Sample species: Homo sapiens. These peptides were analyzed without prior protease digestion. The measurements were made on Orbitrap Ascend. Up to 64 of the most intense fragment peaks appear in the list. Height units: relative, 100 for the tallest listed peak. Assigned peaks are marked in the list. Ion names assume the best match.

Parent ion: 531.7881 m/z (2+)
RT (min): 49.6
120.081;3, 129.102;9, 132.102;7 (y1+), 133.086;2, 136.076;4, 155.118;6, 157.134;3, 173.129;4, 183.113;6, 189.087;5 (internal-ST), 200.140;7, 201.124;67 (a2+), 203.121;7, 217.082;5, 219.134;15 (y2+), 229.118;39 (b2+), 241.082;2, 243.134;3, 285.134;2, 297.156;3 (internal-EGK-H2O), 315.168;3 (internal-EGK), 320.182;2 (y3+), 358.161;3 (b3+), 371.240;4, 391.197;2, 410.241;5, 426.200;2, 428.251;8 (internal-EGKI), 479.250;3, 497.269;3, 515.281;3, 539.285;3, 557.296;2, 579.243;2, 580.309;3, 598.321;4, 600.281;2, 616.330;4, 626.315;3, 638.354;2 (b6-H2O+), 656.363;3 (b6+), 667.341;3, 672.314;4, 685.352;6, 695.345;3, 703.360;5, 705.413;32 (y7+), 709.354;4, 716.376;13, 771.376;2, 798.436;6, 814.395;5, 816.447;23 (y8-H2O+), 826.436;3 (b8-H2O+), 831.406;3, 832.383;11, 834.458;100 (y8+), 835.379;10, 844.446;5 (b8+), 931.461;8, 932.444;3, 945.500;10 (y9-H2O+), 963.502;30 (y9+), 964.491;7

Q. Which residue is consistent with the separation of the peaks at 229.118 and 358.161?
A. It works out to 129.043, which fits glutamate (E) (residue mass 129.043).

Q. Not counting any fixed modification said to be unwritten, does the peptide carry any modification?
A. No, there is none to report.

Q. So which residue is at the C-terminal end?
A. It is leucine or isoleucine (L/I).

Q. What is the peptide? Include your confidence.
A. VEEGKISTSL (secure)